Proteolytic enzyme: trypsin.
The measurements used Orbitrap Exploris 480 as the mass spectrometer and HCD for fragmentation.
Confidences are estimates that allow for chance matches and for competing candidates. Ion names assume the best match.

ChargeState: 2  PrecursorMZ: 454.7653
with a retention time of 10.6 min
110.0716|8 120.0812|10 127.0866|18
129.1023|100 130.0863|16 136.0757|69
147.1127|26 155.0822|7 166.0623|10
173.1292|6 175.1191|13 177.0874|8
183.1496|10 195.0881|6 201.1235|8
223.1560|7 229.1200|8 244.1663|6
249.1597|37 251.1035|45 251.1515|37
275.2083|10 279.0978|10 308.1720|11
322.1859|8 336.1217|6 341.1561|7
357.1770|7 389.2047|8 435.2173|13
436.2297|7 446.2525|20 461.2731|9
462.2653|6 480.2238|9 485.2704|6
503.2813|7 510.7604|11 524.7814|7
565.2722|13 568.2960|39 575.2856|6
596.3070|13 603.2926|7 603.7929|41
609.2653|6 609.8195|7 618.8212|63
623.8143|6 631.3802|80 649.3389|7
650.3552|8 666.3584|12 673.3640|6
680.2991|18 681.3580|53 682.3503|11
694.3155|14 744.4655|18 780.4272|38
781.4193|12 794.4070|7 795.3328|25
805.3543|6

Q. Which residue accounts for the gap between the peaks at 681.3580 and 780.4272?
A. The peaks are 99.0692 apart, matching valine (V) with residue mass 99.0684.

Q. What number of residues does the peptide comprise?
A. Peptide length = 8 residues.

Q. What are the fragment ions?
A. 147.1127 (y1); 461.2731 (y4); 681.3580 (y6); 780.4272 (y7); 649.3389 (b6); 129.1023 (y1-H2O); 130.0863 (y1-NH3); 446.2525 (precursor-NH3²⁺); 136.0757 (imm(Y))

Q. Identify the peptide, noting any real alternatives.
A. KVGYNSLK
Reliability: confident, 99%

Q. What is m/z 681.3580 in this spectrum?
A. Peak m/z 681.3580 -> y6: the last 6 residues (GYNSLK), charge 1+.